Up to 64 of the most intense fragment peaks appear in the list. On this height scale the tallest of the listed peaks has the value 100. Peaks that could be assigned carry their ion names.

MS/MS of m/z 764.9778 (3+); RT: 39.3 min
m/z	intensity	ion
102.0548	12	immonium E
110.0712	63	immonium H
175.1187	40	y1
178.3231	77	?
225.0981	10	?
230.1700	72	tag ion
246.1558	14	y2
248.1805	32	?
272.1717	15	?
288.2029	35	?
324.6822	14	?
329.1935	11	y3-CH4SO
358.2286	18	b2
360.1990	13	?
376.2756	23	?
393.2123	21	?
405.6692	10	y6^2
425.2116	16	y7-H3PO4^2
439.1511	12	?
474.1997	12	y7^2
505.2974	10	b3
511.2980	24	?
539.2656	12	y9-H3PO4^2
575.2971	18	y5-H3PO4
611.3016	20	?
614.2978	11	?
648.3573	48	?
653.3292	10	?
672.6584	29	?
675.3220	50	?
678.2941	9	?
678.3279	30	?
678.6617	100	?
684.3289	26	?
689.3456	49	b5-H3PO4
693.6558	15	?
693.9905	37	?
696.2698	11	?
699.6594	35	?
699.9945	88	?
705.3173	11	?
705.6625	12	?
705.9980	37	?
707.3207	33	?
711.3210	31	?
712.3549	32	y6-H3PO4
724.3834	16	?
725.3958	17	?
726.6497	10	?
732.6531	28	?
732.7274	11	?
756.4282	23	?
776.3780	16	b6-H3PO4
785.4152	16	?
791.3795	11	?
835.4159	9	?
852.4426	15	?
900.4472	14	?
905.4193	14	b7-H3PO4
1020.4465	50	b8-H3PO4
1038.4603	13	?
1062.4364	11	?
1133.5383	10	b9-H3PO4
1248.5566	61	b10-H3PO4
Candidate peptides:
  (+229.16)-GAFS(+79.97)DSEDIDHHS(+79.97)LM(+15.99)AR: 0.80
  (+229.16)-GAFSDS(+79.97)EDIDHHS(+79.97)LM(+15.99)AR: 0.20
The doubt is over which residue is modified.
Protein: Isoform 3 of Titin (Ttn, A2ASS6-3); Precursor neutral mass: 2291.912 Da

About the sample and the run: Sample organism: Mus musculus. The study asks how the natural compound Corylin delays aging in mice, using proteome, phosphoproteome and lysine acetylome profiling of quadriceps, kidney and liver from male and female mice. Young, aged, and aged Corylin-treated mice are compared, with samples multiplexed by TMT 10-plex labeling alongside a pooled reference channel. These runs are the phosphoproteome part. Conditions of this sample: strain: C57BL/6J; material: quadriceps muscle; extract: TiO2 phosphopeptide enrichment (acetyl-lysine flow-through); sex: female; mixed groups: young, aged, aged + Corylin, pooled reference. Protein digestion was performed with trypsin. The instrument used was Orbitrap Fusion Lumos.